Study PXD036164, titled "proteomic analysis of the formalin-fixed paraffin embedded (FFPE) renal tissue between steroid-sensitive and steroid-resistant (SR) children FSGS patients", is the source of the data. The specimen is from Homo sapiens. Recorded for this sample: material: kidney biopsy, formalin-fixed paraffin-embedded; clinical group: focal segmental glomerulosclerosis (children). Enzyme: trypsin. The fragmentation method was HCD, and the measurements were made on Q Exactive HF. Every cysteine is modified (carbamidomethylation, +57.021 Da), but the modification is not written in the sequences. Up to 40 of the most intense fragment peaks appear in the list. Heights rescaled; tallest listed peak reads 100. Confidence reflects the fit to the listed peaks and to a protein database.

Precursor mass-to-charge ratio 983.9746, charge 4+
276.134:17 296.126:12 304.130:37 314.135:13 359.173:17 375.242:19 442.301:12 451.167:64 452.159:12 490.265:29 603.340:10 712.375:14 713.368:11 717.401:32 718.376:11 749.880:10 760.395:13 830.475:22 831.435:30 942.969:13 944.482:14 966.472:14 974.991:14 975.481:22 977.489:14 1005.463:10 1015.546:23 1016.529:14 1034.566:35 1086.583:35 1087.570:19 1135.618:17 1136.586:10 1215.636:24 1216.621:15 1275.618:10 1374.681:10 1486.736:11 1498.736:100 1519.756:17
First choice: ESPLSLYNEELVSM[Oxidation]NVQGDYEPTDATGFININ[Deamidated]SLR 85%
Elemental formula: C170H262N42O63S; Theoretical neutral mass: 3931.8310 Da; Precursor error: +9.7 ppm; Backbone bonds with an ion: 11 of 34; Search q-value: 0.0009; Organism: Homo sapiens
Peak identities:
y9 1034.566
y6 717.401
y4 490.265
y7 830.475
y3 375.242
y10 1135.618
b3 314.135
y14²⁺ 760.395
b3-H2O 296.126
y5 603.340
b12 1374.681
b11 1275.618